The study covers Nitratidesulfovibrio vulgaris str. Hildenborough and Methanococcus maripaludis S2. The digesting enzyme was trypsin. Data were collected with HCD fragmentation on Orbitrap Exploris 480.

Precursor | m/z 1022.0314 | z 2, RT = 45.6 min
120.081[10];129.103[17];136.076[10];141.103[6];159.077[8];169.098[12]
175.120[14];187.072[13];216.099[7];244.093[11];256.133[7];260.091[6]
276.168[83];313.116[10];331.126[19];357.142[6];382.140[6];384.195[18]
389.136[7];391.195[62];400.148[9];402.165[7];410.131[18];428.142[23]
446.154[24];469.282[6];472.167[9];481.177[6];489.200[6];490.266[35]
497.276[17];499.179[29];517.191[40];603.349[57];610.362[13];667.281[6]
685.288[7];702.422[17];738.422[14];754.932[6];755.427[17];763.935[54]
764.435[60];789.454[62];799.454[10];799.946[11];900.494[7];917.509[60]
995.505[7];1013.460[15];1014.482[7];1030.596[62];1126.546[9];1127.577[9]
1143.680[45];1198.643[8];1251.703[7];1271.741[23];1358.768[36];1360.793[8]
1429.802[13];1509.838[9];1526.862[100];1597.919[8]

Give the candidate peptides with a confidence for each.
DAGSDAPASQLLQSVLVDTR
ID confidence: firm, 99%

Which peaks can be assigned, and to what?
{"int(AP-CO)": 141.103, "a2": 159.077, "int(AP)": 169.098, "y1": 175.120, "b2": 187.072, "a3": 216.099, "b3": 244.093, "int(PAS)": 256.133, "int(GSD)": 260.091, "y2": 276.168, "b4-H2O": 313.116, "b4": 331.126, "y3": 391.195, "b5-H2O": 428.142, "b5": 446.154, "a6": 489.200, "y4": 490.266, "int(PASQL)": 497.276, "b6-H2O": 499.179, "b6": 517.191, "y5": 603.349, "int(PASQLL)": 610.362, "b8": 685.288, "y6": 702.422, "y14-H2O^2": 754.932, "y14-NH3^2": 755.427, "y14^2": 763.935, "y14^2 M+1": 764.435, "y7": 789.454, "y15^2": 799.454, "y8": 917.509, "b11": 1013.460, "y9": 1030.596, "b12": 1126.546, "y10": 1143.680, "y11": 1271.741, "y12": 1358.768, "y13": 1429.802, "y14-NH3": 1509.838, "y14": 1526.862}

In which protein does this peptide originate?
GAK system CofD-like protein (Dvul_1907, A0A0H3A9R4, Nitratidesulfovibrio vulgaris), residues 327 to 346.

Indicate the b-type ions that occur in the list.
b2, b3, b4, b5, b6, b8, b11 and b12.

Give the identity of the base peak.
The peak at m/z 1526.862 is the ion y14, which here means the last 14 residues (PASQLLQSVLVDTR), charge 1+.

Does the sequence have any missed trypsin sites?
No missed sites.